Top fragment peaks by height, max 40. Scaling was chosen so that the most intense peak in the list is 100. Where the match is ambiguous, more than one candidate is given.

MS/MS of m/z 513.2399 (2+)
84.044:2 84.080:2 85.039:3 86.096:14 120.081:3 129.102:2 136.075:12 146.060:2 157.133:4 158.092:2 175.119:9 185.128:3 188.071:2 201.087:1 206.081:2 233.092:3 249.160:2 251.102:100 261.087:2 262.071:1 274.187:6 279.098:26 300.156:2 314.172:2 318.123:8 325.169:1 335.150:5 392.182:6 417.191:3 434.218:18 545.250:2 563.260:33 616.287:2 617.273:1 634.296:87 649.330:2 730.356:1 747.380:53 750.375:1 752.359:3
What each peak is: imm E-H2O (84.044) | imm L/I (86.096) | imm Y (136.075) | int(LA-CO) (157.133) | y1-NH3 (158.092) | y1 (175.119) | int(LA) (185.128) | int(AE) (201.087) | a2 (251.102) | b2-H2O (261.087) | b2 (279.098) | int(AEV) (300.156) | int(LAE) (314.172) | y2-NH3 (318.123) | y2 (335.150) | b3 (392.182) | y3-NH3 (417.191) | y3 (434.218) | y4-H2O (545.250) | y4 (563.260) | y5-H2O (616.287) | y5-NH3 (617.273) | y5 (634.296) | y6-NH3 (730.356) | y6 (747.380)
Likeliest peptide: DYLAEVC(cam)R
Reliability: very high
Alternatives: -
PTMs: carbamidomethylation on C7 | Monoisotopic mass: 1024.4648 Da | Mass error: +0.5 ppm | Explained intensity: 92% | Protein: Epimerase protein SDR39U1 chloroplastic (KIW84_074170, A0A9D4ZWI0) | Protein positions: 187-194 | Organism: Pisum sativum | Measured neutral mass: 1024.465 Da

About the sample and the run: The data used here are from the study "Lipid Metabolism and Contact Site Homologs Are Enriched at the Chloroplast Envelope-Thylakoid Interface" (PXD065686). The biological source of the sample is Lathyrus oleraceus. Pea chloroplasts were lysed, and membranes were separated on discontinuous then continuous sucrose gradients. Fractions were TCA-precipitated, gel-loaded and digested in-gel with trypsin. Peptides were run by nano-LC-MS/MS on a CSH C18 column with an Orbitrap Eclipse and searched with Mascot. Protein cleavage by trypsin. Note that the instrument was Orbitrap Eclipse.